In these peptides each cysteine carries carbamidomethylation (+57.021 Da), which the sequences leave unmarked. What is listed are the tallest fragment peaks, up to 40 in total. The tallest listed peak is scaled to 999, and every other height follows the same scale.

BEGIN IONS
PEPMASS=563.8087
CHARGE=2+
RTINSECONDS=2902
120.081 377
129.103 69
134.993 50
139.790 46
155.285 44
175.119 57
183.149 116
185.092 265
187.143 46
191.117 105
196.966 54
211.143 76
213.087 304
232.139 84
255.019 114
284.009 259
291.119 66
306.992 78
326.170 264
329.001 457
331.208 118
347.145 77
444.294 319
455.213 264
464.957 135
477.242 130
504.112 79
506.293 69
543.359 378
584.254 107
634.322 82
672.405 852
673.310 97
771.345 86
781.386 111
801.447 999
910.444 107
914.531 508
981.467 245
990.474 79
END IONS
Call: DPLEEVIVGR (99%)
Chemical formula: C49H83N13O17; Calculated monoisotopic mass: 1125.6030 Da; Error: -0.1 ppm; Explained intensity: 61%; Protein match: Glycine amidinotransferase, mitochondrial (GATM, P50440)
Peak labels: 175.119 -> y1, 183.149 -> int. PL-CO, 185.092 -> a2, 211.143 -> int. PL, 213.087 -> b2, 232.139 -> y2, 326.170 -> b3, 331.208 -> y3, 444.294 -> y4, 455.213 -> b4, 506.293 -> y9 2+, 543.359 -> y5, 584.254 -> b5, 672.405 -> y6, 801.447 -> y7, 914.531 -> y8

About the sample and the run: This one is from Homo sapiens. Peptide fragmentation: HCD.